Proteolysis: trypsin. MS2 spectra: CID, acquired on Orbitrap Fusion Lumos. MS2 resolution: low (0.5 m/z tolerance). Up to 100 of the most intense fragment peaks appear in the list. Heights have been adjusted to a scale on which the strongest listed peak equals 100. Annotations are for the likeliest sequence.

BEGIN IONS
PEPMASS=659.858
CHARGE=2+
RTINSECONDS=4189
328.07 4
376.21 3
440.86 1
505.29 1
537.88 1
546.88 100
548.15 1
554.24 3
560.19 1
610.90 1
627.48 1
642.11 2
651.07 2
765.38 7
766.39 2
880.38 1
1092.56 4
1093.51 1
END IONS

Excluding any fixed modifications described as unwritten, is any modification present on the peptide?
Yes, this peptide has a TMT 6/10/11-plex tag on K9.

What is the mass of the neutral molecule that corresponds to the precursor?
Neutral mass: 1317.701 Da; formula: (m/z − 1.00728) × 2.

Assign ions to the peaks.
y1 376.21
y2 505.29
y4 765.38
y7 1092.56
y7^2 546.88
b5 554.24
y4 iso1 766.39
y7 iso1 1093.51

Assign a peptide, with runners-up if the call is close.
LLPDDPYEK(+229.16)
Assignment confidence: near certain, 99%
Other possibilities: none

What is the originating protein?
Glutathione S-transferase omega-1 (GSTO1, P78417), residues 102 to 110.

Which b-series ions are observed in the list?
b5.